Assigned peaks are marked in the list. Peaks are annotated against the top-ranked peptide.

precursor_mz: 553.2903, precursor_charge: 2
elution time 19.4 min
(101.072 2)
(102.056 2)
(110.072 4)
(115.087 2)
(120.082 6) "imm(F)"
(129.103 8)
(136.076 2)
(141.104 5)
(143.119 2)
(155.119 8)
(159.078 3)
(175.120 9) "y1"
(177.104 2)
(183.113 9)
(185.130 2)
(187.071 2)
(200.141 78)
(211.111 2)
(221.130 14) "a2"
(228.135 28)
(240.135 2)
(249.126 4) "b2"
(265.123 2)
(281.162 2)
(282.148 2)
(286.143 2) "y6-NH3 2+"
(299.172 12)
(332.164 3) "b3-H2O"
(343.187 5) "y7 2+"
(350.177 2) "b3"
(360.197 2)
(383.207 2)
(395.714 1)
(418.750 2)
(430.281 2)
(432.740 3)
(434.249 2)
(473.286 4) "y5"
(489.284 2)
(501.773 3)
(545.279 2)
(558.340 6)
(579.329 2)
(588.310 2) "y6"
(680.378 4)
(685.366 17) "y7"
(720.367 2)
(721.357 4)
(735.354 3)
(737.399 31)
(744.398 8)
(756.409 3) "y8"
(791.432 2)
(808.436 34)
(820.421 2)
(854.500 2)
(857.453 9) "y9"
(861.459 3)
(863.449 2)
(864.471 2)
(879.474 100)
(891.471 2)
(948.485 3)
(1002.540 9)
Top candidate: TFTAPDGGALR
Match probability: 99%
PTMs: none
Molecular formula: C48H76N14O16
Monoisotopic mass: 1104.5564 Da
Bond coverage: 6 of 10
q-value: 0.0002
Source protein: Malate synthase G (glcB, A0A4P6HMY8)
Residues whose order the peaks leave open: T1-F2, G7-L10

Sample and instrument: Sample details: material: cells; genotype: wild type; treatment: electron donor: ethanol; dose: 20 mM; medium: sulfate basal medium with cobalt and vitamin B12; time: mid-exponential phase. The proteins underwent trypsin digestion. Data were collected with HCD fragmentation on Orbitrap Exploris 480.